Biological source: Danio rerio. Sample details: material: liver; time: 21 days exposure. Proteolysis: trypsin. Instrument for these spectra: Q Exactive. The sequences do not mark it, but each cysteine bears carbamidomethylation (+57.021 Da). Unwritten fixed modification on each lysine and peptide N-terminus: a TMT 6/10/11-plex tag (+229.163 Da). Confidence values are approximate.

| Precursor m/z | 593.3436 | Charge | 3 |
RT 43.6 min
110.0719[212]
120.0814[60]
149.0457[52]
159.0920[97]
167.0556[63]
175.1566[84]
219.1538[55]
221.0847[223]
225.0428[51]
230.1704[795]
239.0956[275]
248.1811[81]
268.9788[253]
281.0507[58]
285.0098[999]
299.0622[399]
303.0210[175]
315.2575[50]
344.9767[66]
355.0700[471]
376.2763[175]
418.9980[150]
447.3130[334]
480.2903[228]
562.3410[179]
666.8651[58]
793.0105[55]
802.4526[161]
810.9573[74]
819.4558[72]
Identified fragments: y1 +K 376.2763; y2 +A 447.3130; y3 +D 562.3410; y5 +AW 819.4558; b4++ 480.2903; Imm-W 159.0920; whole tag 230.1704
Match: AKWDAWDAK 0.98
Molecular formula: C75[13C]12H131N16[15N]3O20
Mass error: -2.3 ppm
Explained intensity: 31%
Backbone bonds with an ion: 4 of 8
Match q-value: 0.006
Taxon: Danio rerio
Measured neutral mass: 1777.009 Da